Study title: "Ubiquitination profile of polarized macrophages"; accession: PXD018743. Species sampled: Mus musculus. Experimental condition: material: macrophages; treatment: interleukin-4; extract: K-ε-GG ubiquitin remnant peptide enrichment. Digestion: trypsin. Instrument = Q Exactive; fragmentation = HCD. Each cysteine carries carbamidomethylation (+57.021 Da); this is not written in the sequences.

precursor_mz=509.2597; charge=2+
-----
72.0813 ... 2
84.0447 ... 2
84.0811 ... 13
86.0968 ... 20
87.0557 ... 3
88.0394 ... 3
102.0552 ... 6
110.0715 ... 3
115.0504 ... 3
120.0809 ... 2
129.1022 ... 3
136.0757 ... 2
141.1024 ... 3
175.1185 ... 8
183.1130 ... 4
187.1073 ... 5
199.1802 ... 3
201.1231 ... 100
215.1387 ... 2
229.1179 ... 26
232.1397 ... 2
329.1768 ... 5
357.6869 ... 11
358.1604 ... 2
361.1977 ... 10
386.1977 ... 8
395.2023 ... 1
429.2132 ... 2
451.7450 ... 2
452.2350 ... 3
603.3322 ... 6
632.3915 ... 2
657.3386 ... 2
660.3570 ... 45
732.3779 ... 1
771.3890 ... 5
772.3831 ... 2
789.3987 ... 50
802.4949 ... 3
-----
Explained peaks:
y1 +R: 175.1185
y2 +W: 361.1977
y3 +K[GG]: 603.3322
y4 +G: 660.3570
y5 +E: 789.3987
y5 2+: 395.2023
y6 2+ +L: 451.7450
b2 +DL: 229.1179
b3 +E: 358.1604
y5-H2O: 771.3890
y5-H2O 2+: 386.1977
a1: 88.0394
a2: 201.1231
Imm-E-H2O: 84.0447
Imm-L/I: 86.0968
Imm-E: 102.0552
Top candidate: DLEGK[GG]WR
Match confidence: 99%
PTMs: a diglycine remnant of ubiquitin on K5; Formula: C44H68N14O14; Mass error: +0.9 ppm; Explained intensity: 79%; Cleavages seen: 6 of 6; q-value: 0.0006